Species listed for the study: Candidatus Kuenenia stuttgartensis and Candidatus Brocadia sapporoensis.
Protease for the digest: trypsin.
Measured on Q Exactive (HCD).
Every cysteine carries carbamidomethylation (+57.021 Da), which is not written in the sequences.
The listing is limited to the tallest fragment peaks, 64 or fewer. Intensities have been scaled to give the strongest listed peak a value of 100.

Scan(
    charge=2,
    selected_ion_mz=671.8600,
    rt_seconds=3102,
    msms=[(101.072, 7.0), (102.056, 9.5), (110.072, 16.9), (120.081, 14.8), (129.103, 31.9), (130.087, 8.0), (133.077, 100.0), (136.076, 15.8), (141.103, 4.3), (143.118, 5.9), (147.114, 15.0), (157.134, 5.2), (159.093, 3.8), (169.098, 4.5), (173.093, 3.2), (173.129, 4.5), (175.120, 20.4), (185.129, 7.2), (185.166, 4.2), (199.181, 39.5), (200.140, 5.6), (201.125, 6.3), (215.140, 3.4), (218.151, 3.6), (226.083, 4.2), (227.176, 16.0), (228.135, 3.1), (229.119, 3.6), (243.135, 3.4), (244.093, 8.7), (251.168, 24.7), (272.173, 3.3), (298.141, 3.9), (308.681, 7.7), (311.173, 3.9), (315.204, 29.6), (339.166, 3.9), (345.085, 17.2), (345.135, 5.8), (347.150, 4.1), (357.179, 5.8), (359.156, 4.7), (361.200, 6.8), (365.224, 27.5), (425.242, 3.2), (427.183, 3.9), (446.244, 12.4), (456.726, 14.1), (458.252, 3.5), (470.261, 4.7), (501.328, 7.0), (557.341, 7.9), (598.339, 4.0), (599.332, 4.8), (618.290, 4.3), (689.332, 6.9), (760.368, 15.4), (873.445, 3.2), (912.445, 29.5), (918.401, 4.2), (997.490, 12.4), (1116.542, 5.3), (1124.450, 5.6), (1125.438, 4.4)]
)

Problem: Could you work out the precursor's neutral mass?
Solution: Taking the proton mass 1.00728 off the m/z and then multiplying by 2 gives 1341.705 Da.

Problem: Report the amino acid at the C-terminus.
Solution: Residue: lysine (K).

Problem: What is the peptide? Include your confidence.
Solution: IIENIAAGDMPAK
Estimated confidence: almost certain

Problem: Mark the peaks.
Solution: 147.114 = y1, 218.151 = y2, 315.204 = y3, 446.244 = y4, 618.290 = y6, 689.332 = y7, 760.368 = y8, 873.445 = y9, 1116.542 = y11, 227.176 = b2, 470.261 = b4, 129.103 = y1-H2O, 130.087 = y1-NH3, 200.140 = y2-H2O, 201.125 = y2-NH3, 199.181 = a2, 244.093 = int. AGD, 339.166 = int. IEN-H2O, 357.179 = int. IEN, 102.056 = imm(E)

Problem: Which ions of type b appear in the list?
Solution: b2 and b4.